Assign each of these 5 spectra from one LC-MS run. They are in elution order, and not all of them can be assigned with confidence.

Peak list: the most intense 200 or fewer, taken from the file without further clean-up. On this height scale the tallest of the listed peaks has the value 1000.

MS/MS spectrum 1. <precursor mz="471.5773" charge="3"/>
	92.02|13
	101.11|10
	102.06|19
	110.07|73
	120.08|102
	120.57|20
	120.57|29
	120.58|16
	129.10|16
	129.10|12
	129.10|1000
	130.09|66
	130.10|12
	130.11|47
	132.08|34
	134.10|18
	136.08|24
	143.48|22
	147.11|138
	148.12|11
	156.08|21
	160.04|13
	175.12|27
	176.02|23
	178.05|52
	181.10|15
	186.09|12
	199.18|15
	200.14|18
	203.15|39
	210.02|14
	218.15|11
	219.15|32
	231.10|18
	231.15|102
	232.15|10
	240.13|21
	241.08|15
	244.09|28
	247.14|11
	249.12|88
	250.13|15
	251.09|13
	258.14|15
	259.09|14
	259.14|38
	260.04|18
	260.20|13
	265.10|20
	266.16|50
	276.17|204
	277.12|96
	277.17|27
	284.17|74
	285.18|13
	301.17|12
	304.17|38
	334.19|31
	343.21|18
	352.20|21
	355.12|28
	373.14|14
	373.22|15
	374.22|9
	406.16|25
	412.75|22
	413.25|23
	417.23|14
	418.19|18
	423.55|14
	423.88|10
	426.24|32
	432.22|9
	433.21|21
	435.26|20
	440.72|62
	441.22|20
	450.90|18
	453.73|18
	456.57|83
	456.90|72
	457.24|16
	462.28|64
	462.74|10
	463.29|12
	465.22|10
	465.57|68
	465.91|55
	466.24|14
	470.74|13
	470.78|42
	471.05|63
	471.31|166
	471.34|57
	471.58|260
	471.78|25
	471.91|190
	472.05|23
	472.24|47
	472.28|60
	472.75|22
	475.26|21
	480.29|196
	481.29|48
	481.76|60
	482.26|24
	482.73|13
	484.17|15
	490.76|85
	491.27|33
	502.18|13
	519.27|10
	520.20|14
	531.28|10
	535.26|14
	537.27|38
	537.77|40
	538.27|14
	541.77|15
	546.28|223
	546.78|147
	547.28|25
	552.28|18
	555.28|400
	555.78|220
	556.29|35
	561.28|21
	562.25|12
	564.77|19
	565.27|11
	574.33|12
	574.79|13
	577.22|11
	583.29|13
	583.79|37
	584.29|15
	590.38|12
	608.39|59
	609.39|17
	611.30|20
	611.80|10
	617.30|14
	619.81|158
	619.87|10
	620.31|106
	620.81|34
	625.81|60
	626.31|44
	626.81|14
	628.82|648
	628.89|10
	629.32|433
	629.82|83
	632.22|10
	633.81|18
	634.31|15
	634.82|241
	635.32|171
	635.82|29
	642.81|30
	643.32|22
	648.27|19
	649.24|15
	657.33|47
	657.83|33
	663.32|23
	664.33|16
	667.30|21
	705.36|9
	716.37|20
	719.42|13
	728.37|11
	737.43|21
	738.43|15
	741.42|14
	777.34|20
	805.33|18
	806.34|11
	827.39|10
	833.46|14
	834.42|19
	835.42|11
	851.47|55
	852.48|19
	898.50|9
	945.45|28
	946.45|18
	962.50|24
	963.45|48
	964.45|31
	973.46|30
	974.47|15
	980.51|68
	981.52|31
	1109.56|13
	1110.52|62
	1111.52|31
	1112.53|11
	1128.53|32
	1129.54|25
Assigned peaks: 147.11 -> y1 +K; 284.17 -> y2 +H; 480.29 -> y4 +PV; 608.39 -> y5 +K; 737.43 -> y6 +E; 851.47 -> y7 +N; 426.24 -> y7^2+; 980.51 -> y8 +E; 490.76 -> y8^2+; 1109.56 -> y9 +E; 555.28 -> y9^2+; 628.82 -> y10^2+ +F; 304.17 -> b2 +[+57.0215]-VF; 433.21 -> b3 +E; 562.25 -> b4 +E; 805.33 -> b6 +NE; 633.81 -> b10^2+; 130.09 -> y1-17; 266.16 -> y2-18; 462.28 -> y4-18; 719.42 -> y6-18; 833.46 -> y7-18; 417.23 -> y7-18^2+; 962.50 -> y8-18; 481.76 -> y8-18^2+; 546.28 -> y9-18^2+; 619.81 -> y10-18^2+; 129.10 -> a1; 276.17 -> a2; 777.34 -> a6; 465.57 -> parent-18^3+; 471.58 -> parent^3+; 231.10 -> int(EE-28); 240.13 -> int(EK-18); 241.08 -> int(EE-18); 244.09 -> int(EN); 249.12 -> int(FE-28); 258.14 -> int(EK); 259.09 -> int(EE); 277.12 -> int(FE); 334.19 -> int(PVH); 355.12 -> int(EEN-18); 373.14 -> int(EEN); 406.16 -> int(FEE); 502.18 -> int(EENE); 520.20 -> int(FEEN); 101.11 -> imm(K); 102.06 -> imm(E); 110.07 -> imm(H); 120.08 -> imm(F); 130.11 -> a1 13C; 148.12 -> y1 13C; 250.13 -> int(FE-28) 13C; 277.17 -> a2 13C; 285.18 -> y2 13C; 463.29 -> y4-18 13C; 465.91 -> parent-18^3+ 13C; 466.24 -> parent-18^3+ 13C2; 471.91 -> parent^3+ 13C; 472.24 -> parent^3+ 13C2; 481.29 -> y4 13C; 482.26 -> y8-18^2+ 13C; 491.27 -> y8^2+ 13C; 546.78 -> y9-18^2+ 13C; 547.28 -> y9-18^2+ 13C2; 555.78 -> y9^2+ 13C; 556.29 -> y9^2+ 13C2; 609.39 -> y5 13C; 620.31 -> y10-18^2+ 13C; 620.81 -> y10-18^2+ 13C2; 629.32 -> y10^2+ 13C; 629.82 -> y10^2+ 13C2; 634.31 -> b10^2+ 13C; 738.43 -> y6 13C; 806.34 -> b6 13C; 852.48 -> y7 13C; 981.52 -> y8 13C
Candidate peptides:
- [+57.0215]-VFEENEKPVHK - 70%
- none of these - 30%
Neutral mass: 1411.710 Da

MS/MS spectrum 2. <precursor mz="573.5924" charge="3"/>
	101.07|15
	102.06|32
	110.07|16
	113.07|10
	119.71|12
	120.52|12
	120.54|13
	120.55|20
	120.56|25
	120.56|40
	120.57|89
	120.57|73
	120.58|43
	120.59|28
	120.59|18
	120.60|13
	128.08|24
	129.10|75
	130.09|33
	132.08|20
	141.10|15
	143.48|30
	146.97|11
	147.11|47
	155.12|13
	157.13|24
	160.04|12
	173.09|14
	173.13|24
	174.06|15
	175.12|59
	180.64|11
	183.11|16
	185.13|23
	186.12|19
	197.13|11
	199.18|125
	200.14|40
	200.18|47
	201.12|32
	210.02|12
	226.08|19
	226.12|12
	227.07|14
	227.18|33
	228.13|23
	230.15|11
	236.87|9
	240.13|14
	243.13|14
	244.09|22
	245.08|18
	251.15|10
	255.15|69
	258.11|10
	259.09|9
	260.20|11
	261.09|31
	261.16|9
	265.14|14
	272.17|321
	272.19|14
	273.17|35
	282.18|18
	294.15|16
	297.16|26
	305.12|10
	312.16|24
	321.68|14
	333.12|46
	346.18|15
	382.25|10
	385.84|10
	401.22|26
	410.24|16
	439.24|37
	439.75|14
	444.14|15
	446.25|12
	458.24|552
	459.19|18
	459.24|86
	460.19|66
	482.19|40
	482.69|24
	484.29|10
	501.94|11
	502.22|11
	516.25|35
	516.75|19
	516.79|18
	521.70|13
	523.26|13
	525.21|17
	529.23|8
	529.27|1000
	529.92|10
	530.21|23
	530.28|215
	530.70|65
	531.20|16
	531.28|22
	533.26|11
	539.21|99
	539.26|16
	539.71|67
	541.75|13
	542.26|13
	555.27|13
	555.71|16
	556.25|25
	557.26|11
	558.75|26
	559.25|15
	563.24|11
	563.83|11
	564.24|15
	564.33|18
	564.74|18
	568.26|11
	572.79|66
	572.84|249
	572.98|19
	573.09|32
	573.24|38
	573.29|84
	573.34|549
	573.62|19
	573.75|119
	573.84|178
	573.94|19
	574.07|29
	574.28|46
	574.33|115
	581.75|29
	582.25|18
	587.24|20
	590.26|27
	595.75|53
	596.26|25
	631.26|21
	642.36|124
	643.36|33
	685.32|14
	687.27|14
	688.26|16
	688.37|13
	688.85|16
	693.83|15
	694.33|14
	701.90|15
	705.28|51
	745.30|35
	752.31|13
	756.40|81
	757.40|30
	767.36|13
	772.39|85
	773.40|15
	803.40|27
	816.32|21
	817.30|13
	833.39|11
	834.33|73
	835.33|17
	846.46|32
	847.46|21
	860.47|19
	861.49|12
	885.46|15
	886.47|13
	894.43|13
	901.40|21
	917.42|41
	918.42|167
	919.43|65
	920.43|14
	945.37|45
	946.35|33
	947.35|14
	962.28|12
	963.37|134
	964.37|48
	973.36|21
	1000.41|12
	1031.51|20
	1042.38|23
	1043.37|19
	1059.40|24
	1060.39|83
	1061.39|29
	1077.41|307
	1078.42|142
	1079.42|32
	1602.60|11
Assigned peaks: 175.12 -> y1 +R; 272.17 -> y2 +P; 401.22 -> y3 +E; 458.24 -> y4 +G; 529.27 -> y5 +A; 265.14 -> y5^2+; 642.36 -> y6 +I; 321.68 -> y6^2+; 756.40 -> y7 +N; 693.83 -> y12^2+; 333.12 -> b2 +NW[+31.9898]; 590.26 -> b4 +KE; 705.28 -> b5 +D; 834.33 -> b6 +E; 963.37 -> b7 +E; 482.19 -> b7^2+; 1077.41 -> b8 +N; 539.21 -> b8^2+; 595.75 -> b9^2+ +I; 255.15 -> y2-17; 556.25 -> y10-18^2+; 685.32 -> y12-17^2+; 687.27 -> b5-18; 688.26 -> b5-17; 816.32 -> b6-18; 817.30 -> b6-17; 945.37 -> b7-18; 946.35 -> b7-17; 1059.40 -> b8-18; 1060.39 -> b8-17; 530.21 -> b8-18^2+; 530.70 -> b8-17^2+; 587.24 -> b9-17^2+; 305.12 -> a2; 157.13 -> int(IA-28); 185.13 -> int(IA); 200.14 -> int(NI-28); 226.08 -> int(EN-18); 227.07 -> int(ED-18); 228.13 -> int(NI); 244.09 -> int(EN); 245.08 -> int(ED); 258.11 -> int(AGE); 259.09 -> int(EE); 102.06 -> imm(E); 273.17 -> y2 13C; 459.24 -> y4 13C; 482.69 -> b7^2+ 13C; 530.28 -> y5 13C; 531.20 -> b8-17^2+ 13C; 531.28 -> y5 13C2; 539.71 -> b8^2+ 13C; 596.26 -> b9^2+ 13C; 643.36 -> y6 13C; 694.33 -> y12^2+ 13C; 757.40 -> y7 13C; 835.33 -> b6 13C; 947.35 -> b7-17 13C; 964.37 -> b7 13C; 1061.39 -> b8-17 13C; 1078.42 -> b8 13C; 1079.42 -> b8 13C2
Candidate peptides:
- NW[+31.9898]KEDEENIAGEPR - 90%
Modifications: dioxidation on W2
Bond coverage: 11 of 13
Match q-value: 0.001
Neutral mass: 1717.755 Da

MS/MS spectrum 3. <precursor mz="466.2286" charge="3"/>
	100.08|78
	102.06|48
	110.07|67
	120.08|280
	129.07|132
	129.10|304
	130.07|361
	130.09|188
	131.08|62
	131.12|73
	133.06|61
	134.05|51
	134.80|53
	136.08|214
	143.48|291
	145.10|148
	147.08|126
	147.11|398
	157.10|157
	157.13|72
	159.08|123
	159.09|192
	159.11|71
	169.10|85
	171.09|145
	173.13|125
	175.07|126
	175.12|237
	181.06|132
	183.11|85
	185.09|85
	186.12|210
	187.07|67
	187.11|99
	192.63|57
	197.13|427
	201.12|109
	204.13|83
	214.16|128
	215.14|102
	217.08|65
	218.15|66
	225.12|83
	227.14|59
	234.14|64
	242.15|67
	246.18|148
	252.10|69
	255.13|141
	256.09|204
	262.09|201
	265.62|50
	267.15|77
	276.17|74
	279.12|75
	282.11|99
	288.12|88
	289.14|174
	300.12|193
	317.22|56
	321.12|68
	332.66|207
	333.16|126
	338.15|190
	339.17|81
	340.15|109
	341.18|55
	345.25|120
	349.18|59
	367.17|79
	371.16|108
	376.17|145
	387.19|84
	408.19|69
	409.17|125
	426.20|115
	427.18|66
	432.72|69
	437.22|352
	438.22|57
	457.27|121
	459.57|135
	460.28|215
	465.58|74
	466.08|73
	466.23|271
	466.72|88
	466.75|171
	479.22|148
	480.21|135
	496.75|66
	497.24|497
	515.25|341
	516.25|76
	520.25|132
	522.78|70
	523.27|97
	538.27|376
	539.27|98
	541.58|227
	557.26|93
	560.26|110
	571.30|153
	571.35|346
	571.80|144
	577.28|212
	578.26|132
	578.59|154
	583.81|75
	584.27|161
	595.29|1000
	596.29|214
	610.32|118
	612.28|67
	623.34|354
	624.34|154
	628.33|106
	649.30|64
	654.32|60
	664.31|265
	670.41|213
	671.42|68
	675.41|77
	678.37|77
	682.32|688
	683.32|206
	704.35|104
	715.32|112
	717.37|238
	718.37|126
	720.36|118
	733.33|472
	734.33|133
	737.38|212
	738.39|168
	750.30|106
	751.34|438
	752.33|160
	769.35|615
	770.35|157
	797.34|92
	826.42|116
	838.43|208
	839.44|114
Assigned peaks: 175.12 -> y1 +R; 338.15 -> y2 +M[+31.9898]; 437.22 -> y3 +V; 538.27 -> y4 +T; 595.29 -> y5 +G; 682.32 -> y6 +S; 769.35 -> y7 +S; 242.15 -> b2 +QI; 515.25 -> b5 +DSA; 628.33 -> b6 +L; 321.12 -> y2-17; 577.28 -> y5-18; 289.14 -> y5-18^2+; 664.31 -> y6-18; 332.66 -> y6-18^2+; 751.34 -> y7-18; 376.17 -> y7-18^2+; 432.72 -> y8-18^2+; 225.12 -> b2-17; 339.17 -> b3-18; 340.15 -> b3-17; 426.20 -> b4-18; 427.18 -> b4-17; 497.24 -> b5-18; 610.32 -> b6-18; 214.16 -> a2; 466.23 -> parent^3+; 387.19 -> int(IDSA); 333.16 -> y6-18^2+ 13C; 438.22 -> y3 13C; 516.25 -> b5 13C; 539.27 -> y4 13C; 596.29 -> y5 13C; 683.32 -> y6 13C; 770.35 -> y7 13C
Candidate peptides:
- QIDSALSSGTVM[+31.9898]R - 90%
Modifications: dioxidation on M12
Bond coverage: 9 of 12
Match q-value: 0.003
Neutral mass: 1395.664 Da

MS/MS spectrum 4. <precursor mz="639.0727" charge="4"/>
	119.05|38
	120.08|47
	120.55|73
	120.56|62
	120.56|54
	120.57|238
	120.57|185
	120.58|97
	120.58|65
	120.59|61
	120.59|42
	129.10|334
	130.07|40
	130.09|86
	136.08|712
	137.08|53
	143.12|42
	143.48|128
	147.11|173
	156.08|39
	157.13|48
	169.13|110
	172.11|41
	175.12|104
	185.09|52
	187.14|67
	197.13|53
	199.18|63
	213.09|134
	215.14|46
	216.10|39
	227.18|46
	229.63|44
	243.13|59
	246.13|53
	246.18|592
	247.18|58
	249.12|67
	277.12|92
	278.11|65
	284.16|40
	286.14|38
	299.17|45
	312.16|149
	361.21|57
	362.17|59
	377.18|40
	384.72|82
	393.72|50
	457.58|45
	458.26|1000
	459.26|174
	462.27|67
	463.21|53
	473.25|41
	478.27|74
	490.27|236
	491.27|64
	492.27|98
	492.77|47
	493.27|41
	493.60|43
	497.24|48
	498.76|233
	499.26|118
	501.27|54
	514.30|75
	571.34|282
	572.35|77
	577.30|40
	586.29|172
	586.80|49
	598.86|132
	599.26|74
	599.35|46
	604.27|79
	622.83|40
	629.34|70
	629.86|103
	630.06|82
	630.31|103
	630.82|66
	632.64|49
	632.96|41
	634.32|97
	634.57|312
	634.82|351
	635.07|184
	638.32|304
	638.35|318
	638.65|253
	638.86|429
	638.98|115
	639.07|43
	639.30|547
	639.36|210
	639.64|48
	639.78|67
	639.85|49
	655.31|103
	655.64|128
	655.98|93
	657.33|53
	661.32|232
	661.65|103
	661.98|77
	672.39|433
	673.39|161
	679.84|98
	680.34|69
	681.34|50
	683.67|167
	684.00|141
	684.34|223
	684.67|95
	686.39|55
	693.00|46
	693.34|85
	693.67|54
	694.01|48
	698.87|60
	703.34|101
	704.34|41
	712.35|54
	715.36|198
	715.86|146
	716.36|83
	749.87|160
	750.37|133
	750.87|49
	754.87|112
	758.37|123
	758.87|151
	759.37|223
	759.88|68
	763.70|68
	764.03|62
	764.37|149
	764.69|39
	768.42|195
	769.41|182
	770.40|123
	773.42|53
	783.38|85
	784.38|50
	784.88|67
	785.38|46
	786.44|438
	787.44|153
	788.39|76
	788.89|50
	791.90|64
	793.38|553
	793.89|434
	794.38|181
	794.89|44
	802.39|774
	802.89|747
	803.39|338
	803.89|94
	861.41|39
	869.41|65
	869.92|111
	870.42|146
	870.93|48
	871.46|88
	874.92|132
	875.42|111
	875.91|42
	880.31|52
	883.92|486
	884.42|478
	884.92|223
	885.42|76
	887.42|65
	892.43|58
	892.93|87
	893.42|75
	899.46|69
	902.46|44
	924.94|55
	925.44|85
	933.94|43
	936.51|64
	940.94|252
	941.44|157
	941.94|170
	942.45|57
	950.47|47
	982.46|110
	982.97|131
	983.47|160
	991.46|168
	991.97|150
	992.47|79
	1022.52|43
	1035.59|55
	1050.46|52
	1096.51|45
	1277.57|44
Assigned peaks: 147.11 -> y1 +K; 246.18 -> y2 +V; 361.21 -> y3 +D; 458.26 -> y4 +P; 229.63 -> y4^2+; 571.34 -> y5 +L; 672.39 -> y6 +T; 786.44 -> y7 +N; 393.72 -> y7^2+; 655.31 -> y12^2+; 933.94 -> y17^2+; 377.18 -> b3 +KTM[+15.9949]; 490.27 -> b4 +I; 686.39 -> b6 +PV; 773.42 -> b7 +S; 902.46 -> b8 +E; 679.84 -> b12^2+; 715.36 -> b13^2+ +A; 758.87 -> b14^2+ +S; 802.39 -> b15^2+ +S; 883.92 -> b16^2+ +Y; 940.94 -> b17^2+ +N; 991.46 -> b18^2+ +T; 661.32 -> b18^3+; 129.10 -> y1-18; 130.09 -> y1-17; 768.42 -> y7-18; 769.41 -> y7-17; 384.72 -> y7-18^2+; 924.94 -> y17-18^2+; 925.44 -> y17-17^2+; 473.25 -> b4-17; 749.87 -> b14-18^2+; 793.38 -> b15-18^2+; 874.92 -> b16-18^2+; 982.46 -> b18-18^2+; 462.27 -> a4; 634.32 -> parent-18^4+; 634.57 -> parent-17^4+; 169.13 -> int(PV-28); 185.09 -> int(PD-28); 187.14 -> int(TL-28); 197.13 -> int(PV); 213.09 -> int(PD); 215.14 -> int(TL); 216.10 -> int(NT); 278.11 -> int(YN); 284.16 -> int(PVS); 312.16 -> int(PDV); 362.17 -> int(TM[+15.9949]I); 136.08 -> imm(Y); 137.08 -> imm(Y) 13C; 247.18 -> y2 13C; 459.26 -> y4 13C; 491.27 -> b4 13C; 572.35 -> y5 13C; 634.82 -> parent-17^4+ 13C; 635.07 -> parent-17^4+ 13C2; 661.65 -> b18^3+ 13C; 661.98 -> b18^3+ 13C2; 673.39 -> y6 13C; 680.34 -> b12^2+ 13C; 715.86 -> b13^2+ 13C; 716.36 -> b13^2+ 13C2; 750.37 -> b14-18^2+ 13C; 759.37 -> b14^2+ 13C; 759.88 -> b14^2+ 13C2; 787.44 -> y7 13C; 793.89 -> b15-18^2+ 13C; 794.38 -> b15-18^2+ 13C2; 794.89 -> b15-18^2+ 13C3; 802.89 -> b15^2+ 13C; 803.39 -> b15^2+ 13C2; 803.89 -> b15^2+ 13C3; 875.42 -> b16-18^2+ 13C; 875.91 -> b16-18^2+ 13C2; 884.42 -> b16^2+ 13C; 884.92 -> b16^2+ 13C2; 885.42 -> b16^2+ 13C3; 941.44 -> b17^2+ 13C; 941.94 -> b17^2+ 13C2; 942.45 -> b17^2+ 13C3; 982.97 -> b18-18^2+ 13C; 983.47 -> b18-18^2+ 13C2; 991.97 -> b18^2+ 13C; 992.47 -> b18^2+ 13C2
Candidate peptides:
- KTM[+15.9949]IPVSENARN[+0.9840]ASSYNTLPDVK isolated at M+1 - 60%
- KTM[+15.9949]IPVSEN[+0.9840]ARNASSYNTLPDVK isolated at M+1 - 30%
Neutral mass: 2552.262 Da (M+1 peak)

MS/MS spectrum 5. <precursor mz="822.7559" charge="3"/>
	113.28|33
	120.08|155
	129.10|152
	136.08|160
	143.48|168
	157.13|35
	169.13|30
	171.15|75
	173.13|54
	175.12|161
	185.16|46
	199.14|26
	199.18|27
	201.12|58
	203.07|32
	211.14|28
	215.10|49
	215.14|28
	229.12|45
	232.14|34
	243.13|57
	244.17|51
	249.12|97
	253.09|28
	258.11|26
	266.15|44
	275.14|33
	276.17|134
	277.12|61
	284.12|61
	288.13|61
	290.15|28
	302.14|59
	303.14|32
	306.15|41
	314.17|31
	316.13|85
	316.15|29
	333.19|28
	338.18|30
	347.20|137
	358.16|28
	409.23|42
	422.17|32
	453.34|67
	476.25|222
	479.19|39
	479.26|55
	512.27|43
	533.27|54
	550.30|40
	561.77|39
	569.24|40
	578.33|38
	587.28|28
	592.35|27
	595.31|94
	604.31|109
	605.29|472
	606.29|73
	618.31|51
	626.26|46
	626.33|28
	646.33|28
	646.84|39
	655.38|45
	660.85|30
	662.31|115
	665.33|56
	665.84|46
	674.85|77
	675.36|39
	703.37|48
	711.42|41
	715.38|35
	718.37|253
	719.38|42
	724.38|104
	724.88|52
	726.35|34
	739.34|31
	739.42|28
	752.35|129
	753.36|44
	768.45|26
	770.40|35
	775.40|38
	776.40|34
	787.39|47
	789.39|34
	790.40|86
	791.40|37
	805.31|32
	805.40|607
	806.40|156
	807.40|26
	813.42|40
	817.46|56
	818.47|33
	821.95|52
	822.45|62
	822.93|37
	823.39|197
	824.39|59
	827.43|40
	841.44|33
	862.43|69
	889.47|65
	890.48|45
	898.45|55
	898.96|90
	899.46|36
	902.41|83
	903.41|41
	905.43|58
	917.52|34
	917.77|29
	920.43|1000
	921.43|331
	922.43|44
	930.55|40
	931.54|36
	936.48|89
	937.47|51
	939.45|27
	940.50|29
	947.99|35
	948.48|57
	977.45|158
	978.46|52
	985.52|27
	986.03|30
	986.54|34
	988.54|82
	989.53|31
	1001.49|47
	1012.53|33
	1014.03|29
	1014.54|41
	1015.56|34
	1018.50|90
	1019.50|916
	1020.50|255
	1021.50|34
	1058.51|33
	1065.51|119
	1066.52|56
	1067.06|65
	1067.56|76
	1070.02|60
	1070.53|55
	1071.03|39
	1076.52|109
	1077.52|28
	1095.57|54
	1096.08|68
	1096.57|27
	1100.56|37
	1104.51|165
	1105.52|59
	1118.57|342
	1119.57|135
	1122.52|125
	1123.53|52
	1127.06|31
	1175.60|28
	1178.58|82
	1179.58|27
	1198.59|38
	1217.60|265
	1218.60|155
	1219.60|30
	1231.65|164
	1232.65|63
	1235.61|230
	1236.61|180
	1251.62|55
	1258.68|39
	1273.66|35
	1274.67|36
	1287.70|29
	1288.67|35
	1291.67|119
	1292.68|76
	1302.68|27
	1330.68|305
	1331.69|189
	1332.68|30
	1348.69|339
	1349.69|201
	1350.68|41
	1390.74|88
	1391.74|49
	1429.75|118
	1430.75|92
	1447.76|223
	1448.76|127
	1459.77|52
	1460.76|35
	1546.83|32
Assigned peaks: 175.12 -> y1 +R; 276.17 -> y2 +T; 347.20 -> y3 +A; 476.25 -> y4 +E; 605.29 -> y5 +E; 718.37 -> y6 +L; 805.40 -> y7 +S; 920.43 -> y8 +D; 1019.50 -> y9 +V; 1118.57 -> y10 +V; 1231.65 -> y11 +L; 1459.77 -> y13 +DI; 827.43 -> y14^2+ +H[+57.0215]; 1095.57 -> y18^2+; 277.12 -> b2 +EF; 813.42 -> b6; 1122.52 -> b8 +H[+57.0215]D; 561.77 -> b8^2+; 1235.61 -> b9 +I; 618.31 -> b9^2+; 1348.69 -> b10 +L; 674.85 -> b10^2+; 1447.76 -> b11 +V; 724.38 -> b11^2+; 1546.83 -> b12 +V; 587.28 -> y5-18; 787.39 -> y7-18; 902.41 -> y8-18; 1001.49 -> y9-18; 1100.56 -> y10-18; 422.17 -> b3-18; 569.24 -> b4-18; 1104.51 -> b8-18; 1217.60 -> b9-18; 1330.68 -> b10-18; 665.84 -> b10-18^2+; 1429.75 -> b11-18; 715.38 -> b11-18^2+; 249.12 -> a2; 171.15 -> int(VV-28); 173.13 -> int(SL-28); 199.14 -> int(VV); 201.12 -> int(SL); 203.07 -> int(DS); 215.10 -> int(VD); 215.14 -> int(LE-28); 229.12 -> int(DI); 243.13 -> int(LE); 284.12 -> int(VDS-18); 302.14 -> int(VDS); 314.17 -> int(VVD); 316.15 -> int(DSL); 120.08 -> imm(F); 136.08 -> imm(Y); 606.29 -> y5 13C; 675.36 -> b10^2+ 13C; 719.38 -> y6 13C; 724.88 -> b11^2+ 13C; 806.40 -> y7 13C; 807.40 -> y7 13C2; 903.41 -> y8-18 13C; 921.43 -> y8 13C; 922.43 -> y8 13C2; 1020.50 -> y9 13C; 1021.50 -> y9 13C2; 1096.08 -> y18^2+ 13C; 1096.57 -> y18^2+ 13C2; 1105.52 -> b8-18 13C; 1119.57 -> y10 13C; 1123.53 -> b8 13C; 1218.60 -> b9-18 13C; 1219.60 -> b9-18 13C2; 1232.65 -> y11 13C; 1236.61 -> b9 13C; 1331.69 -> b10-18 13C; 1349.69 -> b10 13C; 1430.75 -> b11-18 13C; 1448.76 -> b11 13C
Candidate peptides:
- EFYFLIH[+57.0215]DILVVDSLEEATR - 60%
- E[+57.0215]FYFLIHDILVVDSLEEATR - 20%
- EFYFLIHD[+57.0215]ILVVDSLEEATR - 5%
- none of these - 15%
Neutral mass: 2465.246 Da

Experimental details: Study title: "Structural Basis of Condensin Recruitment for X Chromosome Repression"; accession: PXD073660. Species sampled: Caenorhabditis elegans. The sample: treatment: BS3 cross-linking; dose: 0.5 mM BS3; extract: in-gel trypsin digest of cross-linked bands. Proteins were cut into peptides with trypsin. Spectra were acquired on Orbitrap Ascend.